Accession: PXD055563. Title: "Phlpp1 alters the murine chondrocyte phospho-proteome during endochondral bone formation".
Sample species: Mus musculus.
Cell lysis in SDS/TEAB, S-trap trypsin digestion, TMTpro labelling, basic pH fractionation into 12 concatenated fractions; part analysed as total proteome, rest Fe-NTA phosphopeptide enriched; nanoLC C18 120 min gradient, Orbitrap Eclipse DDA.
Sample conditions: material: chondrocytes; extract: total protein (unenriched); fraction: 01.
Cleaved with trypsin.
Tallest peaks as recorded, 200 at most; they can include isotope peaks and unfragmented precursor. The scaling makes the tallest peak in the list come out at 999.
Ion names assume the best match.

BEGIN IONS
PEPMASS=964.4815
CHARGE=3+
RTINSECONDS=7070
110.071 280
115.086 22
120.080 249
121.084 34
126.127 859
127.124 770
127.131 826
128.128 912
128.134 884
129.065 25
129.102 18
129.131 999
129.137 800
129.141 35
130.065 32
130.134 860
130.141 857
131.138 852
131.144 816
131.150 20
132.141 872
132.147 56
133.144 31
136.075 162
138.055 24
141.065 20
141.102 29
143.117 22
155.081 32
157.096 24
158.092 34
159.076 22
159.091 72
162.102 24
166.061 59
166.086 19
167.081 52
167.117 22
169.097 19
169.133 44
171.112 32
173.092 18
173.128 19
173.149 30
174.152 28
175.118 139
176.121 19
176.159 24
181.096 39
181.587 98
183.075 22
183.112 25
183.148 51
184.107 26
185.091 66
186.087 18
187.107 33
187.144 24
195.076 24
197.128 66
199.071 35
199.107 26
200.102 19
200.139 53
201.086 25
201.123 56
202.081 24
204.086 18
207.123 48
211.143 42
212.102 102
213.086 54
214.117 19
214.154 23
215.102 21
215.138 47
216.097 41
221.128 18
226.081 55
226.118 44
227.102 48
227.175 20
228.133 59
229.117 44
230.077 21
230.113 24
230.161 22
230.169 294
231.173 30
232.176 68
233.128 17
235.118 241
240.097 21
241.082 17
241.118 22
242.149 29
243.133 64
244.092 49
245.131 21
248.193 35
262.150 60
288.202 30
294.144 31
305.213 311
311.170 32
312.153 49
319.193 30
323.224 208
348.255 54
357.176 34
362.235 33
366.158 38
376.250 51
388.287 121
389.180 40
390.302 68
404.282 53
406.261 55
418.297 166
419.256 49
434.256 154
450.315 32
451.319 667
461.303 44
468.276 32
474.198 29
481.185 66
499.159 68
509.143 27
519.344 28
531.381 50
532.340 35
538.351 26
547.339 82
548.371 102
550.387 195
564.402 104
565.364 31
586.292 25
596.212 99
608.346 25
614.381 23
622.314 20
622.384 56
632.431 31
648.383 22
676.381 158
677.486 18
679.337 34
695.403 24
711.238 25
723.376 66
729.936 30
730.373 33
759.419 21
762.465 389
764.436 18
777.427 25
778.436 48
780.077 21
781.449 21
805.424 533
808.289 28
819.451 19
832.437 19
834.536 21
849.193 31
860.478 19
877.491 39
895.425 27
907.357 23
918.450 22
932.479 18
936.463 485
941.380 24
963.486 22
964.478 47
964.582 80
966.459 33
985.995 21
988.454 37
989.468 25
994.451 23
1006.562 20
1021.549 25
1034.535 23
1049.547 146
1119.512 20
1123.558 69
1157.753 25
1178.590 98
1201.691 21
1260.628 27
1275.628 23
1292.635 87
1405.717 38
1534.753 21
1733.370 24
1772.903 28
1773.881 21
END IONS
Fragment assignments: 451.319 y1 +K(tmtpro) | 550.387 y2 +V | 762.465 y4 +PD | 877.491 y5 +D | 1123.558 y7 +MD | 1260.628 y8 +H | 679.337 y9^2 +P | 434.256 b1 +(tmtpro)-E | 547.339 b2 +L | 676.381 b3 +E | 805.424 b4 +E | 936.463 b5 +M | 1049.547 b6 +I | 1178.590 b7 +E | 1292.635 b8 +N | 1405.717 b9 +L | 1534.753 b10 +E | 918.450 b5-H2O | 406.261 a1 | 519.344 a2 | 648.383 a3 | 777.427 a4 | 1021.549 a6 | 964.478 precursor^3 | 312.153 internal PDV | 357.176 internal IEN | 366.158 internal PHM | 481.185 internal PHMD | 499.159 internal HMDD | 596.212 internal PHMDD | 110.071 imm H | 305.213 intact tag | 126.127 reporter | 127.124 reporter | 127.131 reporter | 128.128 reporter | 128.134 reporter | 129.131 reporter | 129.137 reporter | 129.141 reporter | 130.134 reporter | 130.141 reporter | 131.138 reporter | 131.144 reporter | 131.150 reporter | 132.141 reporter | 132.147 reporter | 133.144 reporter
Best candidate: (tmtpro)-ELEEMIENLEPHMDDPDVK(tmtpro)
P(correct): 99%
Modified residues: a TMTpro tag on the N-terminus and a TMTpro tag on K19
Formula: C112[13C]14H201N25[15N]4O43S2
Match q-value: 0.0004
Protein match: Serine/threonine-protein phosphatase 4 regulatory subunit 1 (Ppp4r1, Q8K2V1)
Neutral mass: 2890.423 Da
Stretches of unproven order: M13-D14, P16-D17